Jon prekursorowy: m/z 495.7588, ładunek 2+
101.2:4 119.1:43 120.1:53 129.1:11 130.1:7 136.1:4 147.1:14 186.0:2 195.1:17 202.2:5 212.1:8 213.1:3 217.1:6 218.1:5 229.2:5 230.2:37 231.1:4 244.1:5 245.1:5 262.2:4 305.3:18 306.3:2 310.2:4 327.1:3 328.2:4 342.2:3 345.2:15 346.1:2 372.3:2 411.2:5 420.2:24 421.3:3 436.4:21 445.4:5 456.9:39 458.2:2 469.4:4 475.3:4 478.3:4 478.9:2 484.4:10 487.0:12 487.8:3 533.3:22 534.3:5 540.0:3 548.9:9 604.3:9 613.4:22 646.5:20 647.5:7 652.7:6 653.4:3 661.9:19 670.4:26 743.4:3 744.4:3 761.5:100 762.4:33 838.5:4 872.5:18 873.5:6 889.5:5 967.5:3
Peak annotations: 129.1 y1-H2O; 147.1 y1; 202.2 a2; 212.1 b2-H2O; 218.1 y2; 230.2 b2; 305.3 y3; 327.1 b3-H2O; 328.2 b3-NH3; 345.2 b3; 420.2 y4; 421.3 y4 isotope; 436.4 y8-H2O^2; 458.2 b4; 487.0 precursor-H2O^2; 533.3 y5; 534.3 y5 isotope; 646.5 y6; 647.5 y6 isotope; 743.4 y7-H2O; 761.5 y7; 762.4 y7 isotope; 872.5 y8-NH3; 873.5 y8-NH3 isotope; 889.5 y8
Plausible peptides: {"TQDLLDSAK": "99%"}
PTMs: none
Chemical formula: C41H71N11O17
Share of listed intensity explained: 53%
Protein's organism: Ruminiclostridium cellulolyticum
Order not fixed by the main ion series: none

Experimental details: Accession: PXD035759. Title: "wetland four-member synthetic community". Protein cleavage by trypsin. The mass spectrometer used was LTQ Orbitrap Elite, with HCD as the fragmentation method. Fragment tolerance: 0.5 m/z.